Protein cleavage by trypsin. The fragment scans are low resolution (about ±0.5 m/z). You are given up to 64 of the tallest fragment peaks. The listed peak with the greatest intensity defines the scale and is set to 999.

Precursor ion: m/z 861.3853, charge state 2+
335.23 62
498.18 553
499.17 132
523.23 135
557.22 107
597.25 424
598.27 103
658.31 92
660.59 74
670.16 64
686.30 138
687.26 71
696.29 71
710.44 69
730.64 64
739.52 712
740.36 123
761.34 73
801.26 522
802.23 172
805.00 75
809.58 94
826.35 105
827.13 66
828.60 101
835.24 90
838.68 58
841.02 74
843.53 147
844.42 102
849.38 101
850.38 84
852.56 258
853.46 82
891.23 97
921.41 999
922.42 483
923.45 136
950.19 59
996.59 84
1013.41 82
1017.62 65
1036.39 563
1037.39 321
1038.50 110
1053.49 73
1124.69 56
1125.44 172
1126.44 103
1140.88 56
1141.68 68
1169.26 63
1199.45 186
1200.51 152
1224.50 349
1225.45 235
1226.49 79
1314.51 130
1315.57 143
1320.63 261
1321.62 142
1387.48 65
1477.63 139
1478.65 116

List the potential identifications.
LMYDYDPNLVYC[Carbamidomethyl]R, 99%

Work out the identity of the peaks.
ion	m/z
y2	335.23
y3	498.18
y3 13C	499.17
b4	523.23
y4	597.25
y4 13C	598.27
b5	686.30
b5 13C	687.26
y5	710.44
y11(2+)	739.52
b6	801.26
b6 13C	802.23
y12(2+)	805.00
precursor-H2O(2+)	852.56
y7	921.41
y7 13C	922.42
y8	1036.39
y8 13C	1037.39
b9	1125.44
b9 13C	1126.44
y9	1199.45
y9 13C	1200.51
b10	1224.50
b10 13C	1225.45
y10	1314.51
b11	1387.48
y11	1477.63
y11 13C	1478.65